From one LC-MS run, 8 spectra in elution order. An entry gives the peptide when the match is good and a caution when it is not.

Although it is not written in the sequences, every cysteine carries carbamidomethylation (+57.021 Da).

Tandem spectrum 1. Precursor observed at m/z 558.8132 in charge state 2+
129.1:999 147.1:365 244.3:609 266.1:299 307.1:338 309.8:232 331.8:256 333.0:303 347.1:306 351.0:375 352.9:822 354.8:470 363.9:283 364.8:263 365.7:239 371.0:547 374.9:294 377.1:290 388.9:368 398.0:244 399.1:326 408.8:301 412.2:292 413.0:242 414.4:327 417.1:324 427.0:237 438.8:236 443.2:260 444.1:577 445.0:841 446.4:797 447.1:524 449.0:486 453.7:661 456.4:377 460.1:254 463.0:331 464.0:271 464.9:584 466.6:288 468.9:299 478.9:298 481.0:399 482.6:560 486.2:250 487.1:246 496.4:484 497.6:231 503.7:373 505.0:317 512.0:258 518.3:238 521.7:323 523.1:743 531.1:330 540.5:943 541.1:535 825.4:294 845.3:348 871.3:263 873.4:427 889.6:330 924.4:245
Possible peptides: {"KVTQM(+15.99)TPAPK": "very weak"}
Measured neutral mass: 1115.612 Da
Interpreted peaks:
129.1 999 y1-H2O+
147.1 365 y1+
244.3 609 y2+
266.1 299 unassigned
307.1 338 unassigned
309.8 232 unassigned
331.8 256 unassigned
333.0 303 unassigned
347.1 306 unassigned
351.0 375 unassigned
352.9 822 unassigned
354.8 470 unassigned
363.9 283 unassigned
364.8 263 unassigned
365.7 239 unassigned
371.0 547 unassigned
374.9 294 unassigned
377.1 290 unassigned
388.9 368 unassigned
398.0 244 unassigned
399.1 326 unassigned
408.8 301 unassigned
412.2 292 y4+
413.0 242 unassigned
414.4 327 unassigned
417.1 324 unassigned
427.0 237 unassigned
438.8 236 unassigned
443.2 260 unassigned
444.1 577 unassigned
445.0 841 unassigned
446.4 797 unassigned
447.1 524 unassigned
449.0 486 unassigned
453.7 661 unassigned
456.4 377 unassigned
460.1 254 unassigned
463.0 331 unassigned
464.0 271 unassigned
464.9 584 unassigned
466.6 288 unassigned
468.9 299 unassigned
478.9 298 unassigned
481.0 399 unassigned
482.6 560 unassigned
486.2 250 unassigned
487.1 246 unassigned
496.4 484 unassigned
497.6 231 unassigned
503.7 373 unassigned
505.0 317 unassigned
512.0 258 unassigned
518.3 238 unassigned
521.7 323 unassigned
523.1 743 unassigned
531.1 330 unassigned
540.5 943 unassigned
541.1 535 unassigned
825.4 294 unassigned
845.3 348 unassigned
871.3 263 y8-H2O+
873.4 427 b8+
889.6 330 y8+
924.4 245 unassigned

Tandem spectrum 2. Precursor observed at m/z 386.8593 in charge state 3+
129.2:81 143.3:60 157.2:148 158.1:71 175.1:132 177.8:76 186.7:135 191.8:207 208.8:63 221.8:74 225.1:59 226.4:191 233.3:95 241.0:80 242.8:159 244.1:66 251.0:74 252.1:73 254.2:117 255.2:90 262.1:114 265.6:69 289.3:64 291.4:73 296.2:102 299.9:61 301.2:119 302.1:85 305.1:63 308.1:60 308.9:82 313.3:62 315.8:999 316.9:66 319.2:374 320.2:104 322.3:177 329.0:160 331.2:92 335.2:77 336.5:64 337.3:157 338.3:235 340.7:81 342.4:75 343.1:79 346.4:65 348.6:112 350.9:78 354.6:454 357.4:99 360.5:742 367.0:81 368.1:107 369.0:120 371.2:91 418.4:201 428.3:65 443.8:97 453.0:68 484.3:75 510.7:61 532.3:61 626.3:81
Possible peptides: {"RRS(+79.97)FNVGSR": "very strong"}
Elemental formula: C44H76N19O16P
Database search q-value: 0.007
Protein: eIF-2-alpha kinase GCN2 (GCN2, P15442)
Measured neutral mass: 1157.556 Da
Interpreted peaks:
129.2 81 a1+
143.3 60 unassigned
157.2 148 b2++ or y1-H2O+
158.1 71 unassigned
175.1 132 y1+
177.8 76 unassigned
186.7 135 unassigned
191.8 207 b3-H3PO4++
208.8 63 unassigned
221.8 74 unassigned
225.1 59 unassigned
226.4 191 unassigned
233.3 95 unassigned
241.0 80 unassigned
242.8 159 unassigned
244.1 66 unassigned
251.0 74 unassigned
252.1 73 unassigned
254.2 117 unassigned
255.2 90 unassigned
262.1 114 y2+
265.6 69 unassigned
289.3 64 unassigned
291.4 73 unassigned
296.2 102 b2-NH3+ or b8-H3PO4+++
299.9 61 unassigned
301.2 119 y3-H2O+
302.1 85 unassigned
305.1 63 unassigned
308.1 60 unassigned
308.9 82 unassigned
313.3 62 b2+
315.8 999 unassigned
316.9 66 unassigned
319.2 374 y3+
320.2 104 unassigned
322.3 177 b5-H3PO4++
329.0 160 unassigned
331.2 92 unassigned
335.2 77 unassigned
336.5 64 unassigned
337.3 157 unassigned
338.3 235 unassigned
340.7 81 unassigned
342.4 75 unassigned
343.1 79 unassigned
346.4 65 unassigned
348.6 112 unassigned
350.9 78 unassigned
354.6 454 parent-H3PO4+++
357.4 99 unassigned
360.5 742 unassigned
367.0 81 unassigned
368.1 107 unassigned
369.0 120 unassigned
371.2 91 b5++
418.4 201 y4+
428.3 65 unassigned
443.8 97 b8-H3PO4++
453.0 68 y8-H3PO4++
484.3 75 unassigned
510.7 61 unassigned
532.3 61 y5+
626.3 81 unassigned

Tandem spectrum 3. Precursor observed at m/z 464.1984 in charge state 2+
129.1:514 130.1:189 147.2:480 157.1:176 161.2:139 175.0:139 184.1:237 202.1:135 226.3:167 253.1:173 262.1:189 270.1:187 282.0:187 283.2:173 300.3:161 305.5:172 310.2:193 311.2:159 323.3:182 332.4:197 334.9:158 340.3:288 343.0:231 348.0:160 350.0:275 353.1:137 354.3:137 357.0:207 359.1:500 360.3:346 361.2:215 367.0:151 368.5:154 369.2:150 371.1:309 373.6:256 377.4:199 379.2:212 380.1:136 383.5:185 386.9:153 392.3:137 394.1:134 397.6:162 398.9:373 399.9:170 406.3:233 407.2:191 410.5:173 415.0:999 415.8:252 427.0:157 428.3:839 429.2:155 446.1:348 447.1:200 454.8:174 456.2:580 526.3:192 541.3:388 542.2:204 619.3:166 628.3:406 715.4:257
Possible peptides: {"GGSSLS(+79.97)PDK": "moderate", "GGSS(+79.97)LSPDK": "very weak", "GGS(+79.97)SLSPDK": "very weak"}
Positional isomers that this scan does not fully resolve.
Protein: Regulator of calcineurin 2 (RCN2, Q12044)
Measured neutral mass: 926.382 Da
Interpreted peaks, taking the likeliest candidate:
129.1 514 y1-H2O+
130.1 189 unassigned
147.2 480 y1+
157.1 176 unassigned
161.2 139 unassigned
175.0 139 unassigned
184.1 237 b3-H2O+
202.1 135 b3+
226.3 167 unassigned
253.1 173 unassigned
262.1 189 y2+
270.1 187 unassigned
282.0 187 unassigned
283.2 173 unassigned
300.3 161 unassigned
305.5 172 unassigned
310.2 193 unassigned
311.2 159 unassigned
323.3 182 unassigned
332.4 197 unassigned
334.9 158 unassigned
340.3 288 unassigned
343.0 231 unassigned
348.0 160 unassigned
350.0 275 unassigned
353.1 137 unassigned
354.3 137 unassigned
357.0 207 unassigned
359.1 500 y3+
360.3 346 unassigned
361.2 215 unassigned
367.0 151 unassigned
368.5 154 unassigned
369.2 150 unassigned
371.1 309 unassigned
373.6 256 unassigned
377.4 199 unassigned
379.2 212 unassigned
380.1 136 unassigned
383.5 185 unassigned
386.9 153 unassigned
392.3 137 unassigned
394.1 134 unassigned
397.6 162 unassigned
398.9 373 unassigned
399.9 170 unassigned
406.3 233 unassigned
407.2 191 unassigned
410.5 173 unassigned
415.0 999 parent-H3PO4++
415.8 252 unassigned
427.0 157 unassigned
428.3 839 y4-H3PO4+
429.2 155 y4-H3PO4+ 13C
446.1 348 unassigned
447.1 200 unassigned
454.8 174 unassigned
456.2 580 parent-NH3++
526.3 192 y4+
541.3 388 y5-H3PO4+
542.2 204 unassigned
619.3 166 unassigned
628.3 406 y6-H3PO4+
715.4 257 y7-H3PO4+

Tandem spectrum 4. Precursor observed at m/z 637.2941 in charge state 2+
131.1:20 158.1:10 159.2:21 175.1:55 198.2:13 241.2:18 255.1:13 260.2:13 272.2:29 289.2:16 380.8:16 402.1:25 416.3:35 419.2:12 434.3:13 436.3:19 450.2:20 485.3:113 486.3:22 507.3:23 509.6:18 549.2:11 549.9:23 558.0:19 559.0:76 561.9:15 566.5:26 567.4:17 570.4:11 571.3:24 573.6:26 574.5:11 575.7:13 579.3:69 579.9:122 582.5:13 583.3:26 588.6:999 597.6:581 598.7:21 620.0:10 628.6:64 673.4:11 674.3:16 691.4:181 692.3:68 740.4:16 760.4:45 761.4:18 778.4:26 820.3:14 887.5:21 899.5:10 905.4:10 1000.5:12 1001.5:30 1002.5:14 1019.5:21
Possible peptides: {"SATRS(+79.97)PSAFNR": "very strong"}
Elemental formula: C49H81N18O20P
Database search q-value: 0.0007
Protein: Trehalose synthase complex regulatory subunit TSL1 (TSL1, P38427)
Measured neutral mass: 1272.574 Da
Interpreted peaks:
131.1 20 a2+
158.1 10 unassigned
159.2 21 b2+
175.1 55 y1+
198.2 13 unassigned
241.2 18 unassigned
255.1 13 unassigned
260.2 13 unassigned
272.2 29 y2-NH3+
289.2 16 unassigned
380.8 16 unassigned
402.1 25 unassigned
416.3 35 b4+
419.2 12 unassigned
434.3 13 unassigned
436.3 19 unassigned
450.2 20 unassigned
485.3 113 b5-H3PO4+
486.3 22 b5-H3PO4+ 13C
507.3 23 y4+
509.6 18 unassigned
549.2 11 unassigned
549.9 23 unassigned
558.0 19 unassigned
559.0 76 unassigned
561.9 15 unassigned
566.5 26 unassigned
567.4 17 unassigned
570.4 11 unassigned
571.3 24 unassigned
573.6 26 unassigned
574.5 11 unassigned
575.7 13 unassigned
579.3 69 unassigned
579.9 122 unassigned
582.5 13 unassigned
583.3 26 b5+
588.6 999 parent-H3PO4++
597.6 581 unassigned
598.7 21 unassigned
620.0 10 unassigned
628.6 64 unassigned
673.4 11 unassigned
674.3 16 unassigned
691.4 181 y6+
692.3 68 y6+ 13C
740.4 16 b8-H3PO4+
760.4 45 y7-H3PO4+
761.4 18 y7-H3PO4+ 13C
778.4 26 unassigned
820.3 14 unassigned
887.5 21 b9-H3PO4+
899.5 10 unassigned
905.4 10 unassigned
1000.5 12 unassigned
1001.5 30 b10-H3PO4+
1002.5 14 b10-H3PO4+ 13C
1019.5 21 unassigned

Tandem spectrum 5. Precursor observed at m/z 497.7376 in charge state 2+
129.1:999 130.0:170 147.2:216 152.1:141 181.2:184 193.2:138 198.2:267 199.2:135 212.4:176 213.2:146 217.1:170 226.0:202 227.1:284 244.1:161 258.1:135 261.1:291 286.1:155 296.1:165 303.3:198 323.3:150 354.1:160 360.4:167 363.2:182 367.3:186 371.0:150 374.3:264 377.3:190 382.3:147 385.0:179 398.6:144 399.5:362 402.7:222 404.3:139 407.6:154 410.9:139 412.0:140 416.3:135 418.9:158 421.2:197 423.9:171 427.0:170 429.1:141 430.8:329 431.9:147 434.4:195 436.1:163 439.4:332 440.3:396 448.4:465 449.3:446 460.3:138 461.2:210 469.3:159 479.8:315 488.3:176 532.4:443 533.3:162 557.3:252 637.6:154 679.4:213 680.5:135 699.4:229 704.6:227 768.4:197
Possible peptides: {"EDAFTQQR": "weak"}
Measured neutral mass: 993.461 Da
Interpreted peaks:
129.1 999 unassigned
130.0 170 unassigned
147.2 216 unassigned
152.1 141 unassigned
181.2 184 unassigned
193.2 138 unassigned
198.2 267 unassigned
199.2 135 unassigned
212.4 176 unassigned
213.2 146 unassigned
217.1 170 a2+
226.0 202 unassigned
227.1 284 b2-H2O+
244.1 161 unassigned
258.1 135 unassigned
261.1 291 unassigned
286.1 155 unassigned
296.1 165 unassigned
303.3 198 y2+
323.3 150 unassigned
354.1 160 unassigned
360.4 167 unassigned
363.2 182 unassigned
367.3 186 unassigned
371.0 150 unassigned
374.3 264 unassigned
377.3 190 unassigned
382.3 147 unassigned
385.0 179 unassigned
398.6 144 unassigned
399.5 362 unassigned
402.7 222 unassigned
404.3 139 unassigned
407.6 154 unassigned
410.9 139 unassigned
412.0 140 unassigned
416.3 135 unassigned
418.9 158 unassigned
421.2 197 unassigned
423.9 171 unassigned
427.0 170 unassigned
429.1 141 unassigned
430.8 329 unassigned
431.9 147 unassigned
434.4 195 unassigned
436.1 163 unassigned
439.4 332 unassigned
440.3 396 unassigned
448.4 465 unassigned
449.3 446 unassigned
460.3 138 unassigned
461.2 210 unassigned
469.3 159 unassigned
479.8 315 unassigned
488.3 176 unassigned
532.4 443 y4+
533.3 162 y4+ 13C
557.3 252 unassigned
637.6 154 unassigned
679.4 213 y5+
680.5 135 unassigned
699.4 229 unassigned
704.6 227 unassigned
768.4 197 unassigned

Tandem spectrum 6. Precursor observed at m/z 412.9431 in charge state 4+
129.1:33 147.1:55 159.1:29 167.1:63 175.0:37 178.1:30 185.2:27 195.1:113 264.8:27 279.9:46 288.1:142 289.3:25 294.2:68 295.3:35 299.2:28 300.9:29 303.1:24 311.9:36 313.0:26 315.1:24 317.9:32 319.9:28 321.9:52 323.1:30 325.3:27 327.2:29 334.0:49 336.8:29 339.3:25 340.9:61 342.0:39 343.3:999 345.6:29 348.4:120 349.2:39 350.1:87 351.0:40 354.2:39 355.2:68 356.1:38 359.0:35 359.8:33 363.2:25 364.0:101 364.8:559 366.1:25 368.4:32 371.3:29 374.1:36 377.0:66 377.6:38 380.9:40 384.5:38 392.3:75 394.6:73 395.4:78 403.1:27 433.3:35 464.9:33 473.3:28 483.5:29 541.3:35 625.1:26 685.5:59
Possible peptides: {"GHVLT(+79.97)PHS(+79.97)TRDIR": "very weak", "GHVLT(+79.97)PHST(+79.97)RDIR": "very weak"}
Positional isomers that this scan does not fully resolve.
Measured neutral mass: 1647.743 Da
Interpreted peaks, taking the likeliest candidate:
129.1 33 unassigned
147.1 55 unassigned
159.1 29 unassigned
167.1 63 unassigned
175.0 37 y1+
178.1 30 unassigned
185.2 27 unassigned
195.1 113 b2+
264.8 27 unassigned
279.9 46 unassigned
288.1 142 y2+
289.3 25 unassigned
294.2 68 unassigned
295.3 35 unassigned
299.2 28 unassigned
300.9 29 unassigned
303.1 24 unassigned
311.9 36 unassigned
313.0 26 unassigned
315.1 24 unassigned
317.9 32 unassigned
319.9 28 unassigned
321.9 52 unassigned
323.1 30 unassigned
325.3 27 unassigned
327.2 29 unassigned
334.0 49 unassigned
336.8 29 unassigned
339.3 25 unassigned
340.9 61 unassigned
342.0 39 unassigned
343.3 999 b6++
345.6 29 unassigned
348.4 120 unassigned
349.2 39 unassigned
350.1 87 unassigned
351.0 40 unassigned
354.2 39 unassigned
355.2 68 unassigned
356.1 38 unassigned
359.0 35 unassigned
359.8 33 unassigned
363.2 25 unassigned
364.0 101 unassigned
364.8 559 unassigned
366.1 25 unassigned
368.4 32 unassigned
371.3 29 unassigned
374.1 36 unassigned
377.0 66 unassigned
377.6 38 unassigned
380.9 40 unassigned
384.5 38 unassigned
392.3 75 unassigned
394.6 73 unassigned
395.4 78 unassigned
403.1 27 unassigned
433.3 35 unassigned
464.9 33 unassigned
473.3 28 unassigned
483.5 29 unassigned
541.3 35 unassigned
625.1 26 unassigned
685.5 59 unassigned

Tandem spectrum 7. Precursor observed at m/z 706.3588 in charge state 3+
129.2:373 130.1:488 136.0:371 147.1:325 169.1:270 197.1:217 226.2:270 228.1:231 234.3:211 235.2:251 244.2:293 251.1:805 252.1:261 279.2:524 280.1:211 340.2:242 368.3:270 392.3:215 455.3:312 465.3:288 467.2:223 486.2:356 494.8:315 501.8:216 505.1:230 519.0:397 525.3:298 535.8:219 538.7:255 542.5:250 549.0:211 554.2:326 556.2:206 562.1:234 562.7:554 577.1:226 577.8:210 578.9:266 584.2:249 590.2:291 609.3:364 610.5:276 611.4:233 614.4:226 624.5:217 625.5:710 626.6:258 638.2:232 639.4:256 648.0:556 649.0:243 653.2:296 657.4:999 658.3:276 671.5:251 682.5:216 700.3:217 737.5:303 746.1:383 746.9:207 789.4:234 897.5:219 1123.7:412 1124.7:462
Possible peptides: unidentified
Measured neutral mass: 2116.055 Da

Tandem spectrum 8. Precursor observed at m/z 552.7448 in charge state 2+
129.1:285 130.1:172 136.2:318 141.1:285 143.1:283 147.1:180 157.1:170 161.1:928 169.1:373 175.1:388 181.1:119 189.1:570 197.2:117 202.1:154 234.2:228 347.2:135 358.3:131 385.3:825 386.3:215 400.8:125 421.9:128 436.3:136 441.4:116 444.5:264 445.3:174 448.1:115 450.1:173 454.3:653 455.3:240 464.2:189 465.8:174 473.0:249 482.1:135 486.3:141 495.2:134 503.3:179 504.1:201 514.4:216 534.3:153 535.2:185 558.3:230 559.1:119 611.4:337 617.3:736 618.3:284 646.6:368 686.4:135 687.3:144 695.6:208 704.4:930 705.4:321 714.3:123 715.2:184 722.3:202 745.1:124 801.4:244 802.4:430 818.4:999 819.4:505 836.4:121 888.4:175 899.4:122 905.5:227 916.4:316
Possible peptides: {"TSNSYS(+79.97)PLR": "moderate"}
Measured neutral mass: 1103.475 Da
Interpreted peaks:
129.1 285 unassigned
130.1 172 unassigned
136.2 318 immonium Y
141.1 285 unassigned
143.1 283 unassigned
147.1 180 unassigned
157.1 170 unassigned
161.1 928 a2+
169.1 373 unassigned
175.1 388 y1+
181.1 119 unassigned
189.1 570 b2+
197.2 117 unassigned
202.1 154 unassigned
234.2 228 unassigned
347.2 135 unassigned
358.3 131 y5++
385.3 825 y3+
386.3 215 y3+ 13C
400.8 125 unassigned
421.9 128 unassigned
436.3 136 unassigned
441.4 116 unassigned
444.5 264 unassigned
445.3 174 unassigned
448.1 115 unassigned
450.1 173 unassigned
454.3 653 y4-H3PO4+
455.3 240 y4-H3PO4+ 13C
464.2 189 unassigned
465.8 174 unassigned
473.0 249 unassigned
482.1 135 unassigned
486.3 141 unassigned
495.2 134 unassigned
503.3 179 unassigned
504.1 201 unassigned
514.4 216 unassigned
534.3 153 y4-H2O+
535.2 185 b5-H2O+ or y4-NH3+
558.3 230 unassigned
559.1 119 unassigned
611.4 337 unassigned
617.3 736 y5-H3PO4+
618.3 284 y5-H3PO4+ 13C
646.6 368 unassigned
686.4 135 unassigned
687.3 144 unassigned
695.6 208 unassigned
704.4 930 y6-H3PO4+
705.4 321 y6-H3PO4+ 13C
714.3 123 unassigned
715.2 184 y5+
722.3 202 unassigned
745.1 124 unassigned
801.4 244 unassigned
802.4 430 y6+
818.4 999 y7-H3PO4+
819.4 505 y7-H3PO4+ 13C
836.4 121 unassigned
888.4 175 unassigned
899.4 122 y7-NH3+
905.5 227 y8-H3PO4+
916.4 316 y7+

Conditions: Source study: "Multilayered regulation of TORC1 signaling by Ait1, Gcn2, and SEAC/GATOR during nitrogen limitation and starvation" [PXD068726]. Source organism: Saccharomyces cerevisiae. Proteins reduced/alkylated (TCEP, iodoacetamide), digested with LysC then trypsin, C18 desalted, phosphopeptides enriched with Ti(IV)-IMAC (flow-through kept for total protein); label-free LC-MS/MS on Orbitrap Fusion Lumos. The protease used was trypsin. Note that the instrument was Orbitrap Fusion Lumos. Fragments were measured at unit resolution, so match them within 0.5 m/z.